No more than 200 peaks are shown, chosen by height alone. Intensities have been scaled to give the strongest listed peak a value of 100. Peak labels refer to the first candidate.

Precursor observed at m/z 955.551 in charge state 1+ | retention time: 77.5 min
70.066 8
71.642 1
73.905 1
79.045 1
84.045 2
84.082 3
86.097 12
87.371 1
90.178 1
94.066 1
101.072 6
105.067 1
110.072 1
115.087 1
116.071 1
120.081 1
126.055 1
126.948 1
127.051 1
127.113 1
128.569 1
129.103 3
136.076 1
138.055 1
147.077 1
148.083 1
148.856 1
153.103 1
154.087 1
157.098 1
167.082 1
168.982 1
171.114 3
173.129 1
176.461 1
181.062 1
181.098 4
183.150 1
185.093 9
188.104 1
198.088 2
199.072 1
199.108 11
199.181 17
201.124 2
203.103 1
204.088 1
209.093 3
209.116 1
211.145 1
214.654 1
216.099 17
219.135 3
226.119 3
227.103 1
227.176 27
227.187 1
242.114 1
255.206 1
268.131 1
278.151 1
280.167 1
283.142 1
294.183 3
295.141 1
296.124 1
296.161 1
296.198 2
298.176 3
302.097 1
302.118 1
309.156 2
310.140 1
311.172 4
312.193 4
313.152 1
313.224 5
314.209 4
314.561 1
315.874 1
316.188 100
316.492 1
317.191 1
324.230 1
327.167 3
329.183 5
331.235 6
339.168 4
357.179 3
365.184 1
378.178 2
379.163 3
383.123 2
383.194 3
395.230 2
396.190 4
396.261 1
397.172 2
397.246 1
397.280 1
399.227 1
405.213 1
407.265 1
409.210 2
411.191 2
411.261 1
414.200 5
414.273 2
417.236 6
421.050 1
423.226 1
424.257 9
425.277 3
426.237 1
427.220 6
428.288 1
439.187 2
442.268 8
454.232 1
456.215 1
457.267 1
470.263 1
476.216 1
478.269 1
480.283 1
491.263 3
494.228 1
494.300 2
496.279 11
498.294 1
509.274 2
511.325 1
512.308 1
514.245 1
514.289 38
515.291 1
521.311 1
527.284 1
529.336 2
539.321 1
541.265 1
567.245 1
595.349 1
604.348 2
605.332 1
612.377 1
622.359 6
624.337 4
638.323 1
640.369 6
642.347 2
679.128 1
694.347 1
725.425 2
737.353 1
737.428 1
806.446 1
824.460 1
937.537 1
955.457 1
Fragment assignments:
y2 219.135
y3 316.188
y4 417.236
y5 514.289
y6 642.347
b2 227.176
b3 314.209
b4 442.268
b5 539.321
b6 640.369
b7 737.428
b8 824.460
y2-H2O 201.124
y3-H2O 298.176
y4-H2O 399.227
y5-H2O 496.279
y6-H2O 624.337
b4-H2O 424.257
b5-H2O 521.311
b6-H2O 622.359
b8-H2O 806.446
a2 199.181
a4 414.273
a5 511.325
a6 612.377
precursor-H2O 937.537
internal PS-CO 157.098
internal PS-H2O 167.082
internal PT-CO 171.114
internal PT-H2O 181.098
internal PS 185.093
internal SQ-CO 188.104
internal SQ-H2O 198.088
internal PT 199.108
internal SQ 216.099
internal QP 226.119
internal PTP-H2O 278.151
internal SQP-H2O 295.141
internal PTP 296.161
internal QPT-H2O 309.156
internal LSQ-H2O 311.172
internal SQP 313.152
internal QPT 327.167
internal LSQ 329.183
internal PTPS 383.194
internal SQPT 414.200
internal LSQP 426.237
imm. P 70.066
imm. Q-NH3 84.045
imm. L/I 86.097
imm. Q 101.072
y3 iso1 317.191
y5 iso1 515.291
Suggested sequence: ILSQPTPSL
Assignment confidence: 99%
Could also be: -
Bonds covered: 7 of 8 | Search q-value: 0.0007 | From protein: ATPase family AAA domain-containing protein 2 (ATAD2, Q6PL18) | Protein positions: 1318-1326 | Precursor neutral mass: 954.544 Da | Residues the ladder does not order: none

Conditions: The sample was taken from Homo sapiens. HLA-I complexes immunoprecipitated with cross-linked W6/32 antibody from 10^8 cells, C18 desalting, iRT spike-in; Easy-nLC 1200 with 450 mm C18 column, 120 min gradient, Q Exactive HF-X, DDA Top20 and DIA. Recorded for this sample: strain: HAP1; material: cultured cells; extract: HLA class I immunopeptides (W6/32 immunoprecipitation). Digestion: none; peptides measured without protease treatment. The experiment used HCD for fragmentation.